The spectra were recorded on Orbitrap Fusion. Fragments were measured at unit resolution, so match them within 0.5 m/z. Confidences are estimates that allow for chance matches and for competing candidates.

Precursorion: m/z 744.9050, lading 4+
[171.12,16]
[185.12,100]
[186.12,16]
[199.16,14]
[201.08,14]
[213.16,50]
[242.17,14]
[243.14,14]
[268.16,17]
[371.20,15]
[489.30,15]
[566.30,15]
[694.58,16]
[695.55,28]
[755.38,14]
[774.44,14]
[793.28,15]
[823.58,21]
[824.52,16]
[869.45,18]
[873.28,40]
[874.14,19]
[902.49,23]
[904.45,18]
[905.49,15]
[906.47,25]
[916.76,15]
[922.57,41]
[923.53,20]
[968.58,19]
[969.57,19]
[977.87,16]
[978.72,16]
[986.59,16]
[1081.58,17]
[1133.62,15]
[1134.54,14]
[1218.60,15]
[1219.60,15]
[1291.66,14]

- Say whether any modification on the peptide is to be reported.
  Yes. Mods: a heavy SILAC label on K6 and a heavy SILAC label on K27.

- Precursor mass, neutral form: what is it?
  Mass (neutral) 2975.591 Da, computed as (m/z − 1.00728) × 4.

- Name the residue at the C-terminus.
  That is lysine (K).

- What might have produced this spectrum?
  VLEDGK(+8.01)QQVQVVGLQEHLVNSADDVIK(+8.01)
Estimated confidence: 99%

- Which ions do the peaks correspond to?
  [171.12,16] n/a
[185.12,100] a2
[186.12,16] n/a
[199.16,14] n/a
[201.08,14] n/a
[213.16,50] b2
[242.17,14] n/a
[243.14,14] n/a
[268.16,17] y2
[371.20,15] n/a
[489.30,15] n/a
[566.30,15] n/a
[694.58,16] n/a
[695.55,28] n/a
[755.38,14] y7
[774.44,14] n/a
[793.28,15] n/a
[823.58,21] y15++
[824.52,16] n/a
[869.45,18] y8
[873.28,40] y16++
[874.14,19] n/a
[902.49,23] n/a
[904.45,18] n/a
[905.49,15] n/a
[906.47,25] b8
[916.76,15] n/a
[922.57,41] y17++
[923.53,20] n/a
[968.58,19] y9
[969.57,19] n/a
[977.87,16] n/a
[978.72,16] n/a
[986.59,16] y18++
[1081.58,17] y10
[1133.62,15] b10
[1134.54,14] n/a
[1218.60,15] y11
[1219.60,15] n/a
[1291.66,14] n/a